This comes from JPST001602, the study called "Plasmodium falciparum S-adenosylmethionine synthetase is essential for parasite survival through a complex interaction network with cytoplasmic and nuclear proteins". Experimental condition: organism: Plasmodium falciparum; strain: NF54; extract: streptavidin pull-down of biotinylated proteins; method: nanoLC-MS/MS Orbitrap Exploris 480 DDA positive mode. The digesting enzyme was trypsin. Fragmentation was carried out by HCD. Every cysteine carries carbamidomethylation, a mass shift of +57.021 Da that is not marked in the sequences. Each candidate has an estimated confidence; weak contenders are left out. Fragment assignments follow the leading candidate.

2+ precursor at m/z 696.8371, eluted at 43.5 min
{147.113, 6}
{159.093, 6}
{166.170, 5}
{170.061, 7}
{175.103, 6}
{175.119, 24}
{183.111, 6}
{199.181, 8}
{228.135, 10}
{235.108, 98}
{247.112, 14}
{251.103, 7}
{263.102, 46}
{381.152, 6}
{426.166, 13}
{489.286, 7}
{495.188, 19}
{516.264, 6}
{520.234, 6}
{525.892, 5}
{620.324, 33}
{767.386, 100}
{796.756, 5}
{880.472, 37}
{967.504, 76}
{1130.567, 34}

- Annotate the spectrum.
  175.119 y1, 620.324 y5, 767.386 y6, 880.472 y7, 967.504 y8, 1130.567 y9, 263.102 b2, 426.166 b3, 495.188 b4-H2O, 235.108 a2, 251.103 internal-YS

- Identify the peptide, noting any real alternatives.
  * DFYSIFMNSIR [99%]

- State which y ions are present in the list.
  y1, y5, y6, y7, y8 and y9.

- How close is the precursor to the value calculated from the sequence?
  m/z (calc) = 696.8345; error = +3.8 ppm.

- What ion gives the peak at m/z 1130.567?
  The peak at m/z 1130.567 belongs to y9, i.e. the last 9 residues (YSIFMNSIR), charge 1+.